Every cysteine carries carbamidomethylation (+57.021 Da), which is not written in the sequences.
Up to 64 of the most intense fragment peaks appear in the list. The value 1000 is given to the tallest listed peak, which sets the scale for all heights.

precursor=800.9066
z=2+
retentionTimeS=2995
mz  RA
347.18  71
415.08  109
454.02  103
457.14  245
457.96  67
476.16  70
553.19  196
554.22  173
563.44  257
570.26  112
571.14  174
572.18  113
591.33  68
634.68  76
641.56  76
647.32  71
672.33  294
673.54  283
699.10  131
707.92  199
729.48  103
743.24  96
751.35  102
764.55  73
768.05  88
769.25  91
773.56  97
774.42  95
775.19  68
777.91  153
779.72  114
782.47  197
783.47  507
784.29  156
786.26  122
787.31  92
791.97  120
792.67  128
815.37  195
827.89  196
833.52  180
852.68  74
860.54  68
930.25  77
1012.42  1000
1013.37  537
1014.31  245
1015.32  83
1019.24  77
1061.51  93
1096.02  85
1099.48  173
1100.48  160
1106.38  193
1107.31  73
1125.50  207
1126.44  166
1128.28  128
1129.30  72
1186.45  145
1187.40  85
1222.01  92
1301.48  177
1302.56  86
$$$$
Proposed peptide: VSIDSSPENPIDSIK (firm, 99%)
Mods: none
Molecular formula: C68H113N17O27
Calculated mass: 1599.7992 Da
Cleavages seen: 9 of 14
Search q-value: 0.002
Observed mass: 1599.799 Da
Peaks accounted for: 347.18 is y(3), 672.33 is y(6), 786.26 is y(7), 1012.42 is y(9), 1099.48 is y(10), 1186.45 is y(11), 1301.48 is y(12), 707.92 is y(13)^2+, 751.35 is y(14)^2+, 415.08 is b(4), 815.37 is b(8), 571.14 is b(6)-18, 791.97 is prec-18^2+, 1013.37 is y(9) M+1, 1187.40 is y(11) M+1, 1302.56 is y(12) M+1

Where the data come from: The sample was digested using trypsin. MS/MS fragmentation: CID. Fragment tolerance: 0.5 m/z.